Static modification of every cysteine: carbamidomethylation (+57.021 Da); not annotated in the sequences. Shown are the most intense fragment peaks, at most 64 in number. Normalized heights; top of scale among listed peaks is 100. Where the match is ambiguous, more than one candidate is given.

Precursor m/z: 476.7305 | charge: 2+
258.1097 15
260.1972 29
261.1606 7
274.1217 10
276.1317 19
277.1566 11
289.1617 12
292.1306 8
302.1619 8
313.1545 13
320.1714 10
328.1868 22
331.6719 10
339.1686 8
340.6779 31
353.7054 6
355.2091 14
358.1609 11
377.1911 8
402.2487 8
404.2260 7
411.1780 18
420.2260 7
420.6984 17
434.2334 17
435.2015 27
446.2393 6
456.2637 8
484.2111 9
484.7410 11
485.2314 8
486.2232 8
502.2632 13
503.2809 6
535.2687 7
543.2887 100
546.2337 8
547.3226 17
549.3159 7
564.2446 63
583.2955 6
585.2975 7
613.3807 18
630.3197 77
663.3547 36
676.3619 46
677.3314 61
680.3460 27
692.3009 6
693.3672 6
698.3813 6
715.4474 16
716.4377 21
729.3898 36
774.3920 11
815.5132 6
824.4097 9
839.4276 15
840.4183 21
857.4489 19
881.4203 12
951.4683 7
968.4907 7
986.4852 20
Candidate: AGFLEGCAK
Estimated confidence: near certain
Molecular formula: C41H65N11O13S; Calculated monoisotopic mass: 951.4484 Da; Share of listed intensity explained: 18%; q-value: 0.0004; Species: Myxococcus xanthus; Observed mass: 951.446 Da; Order not shown by the fragments: G6-K9
Ions assigned: 276.1317 b3, 339.1686 y6²⁺, 435.2015 y4, 546.2337 y5-H2O, 564.2446 y5, 677.3314 y6, 824.4097 y7, 881.4203 y8
Looks chimeric with: LVDIEQVSSTHAK [z=3] - 328.1868 b3, 355.2091 y3, 543.2887 y5, 630.3197 y6, 729.3898 y7, 857.4489 y8, 986.4852 y9

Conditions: Biological source: Myxococcus xanthus DK 1622. Sample conditions: strain: DK1622 background; material: cells. Protease for the digest: trypsin. Data were collected with HCD fragmentation on Orbitrap Exploris 480.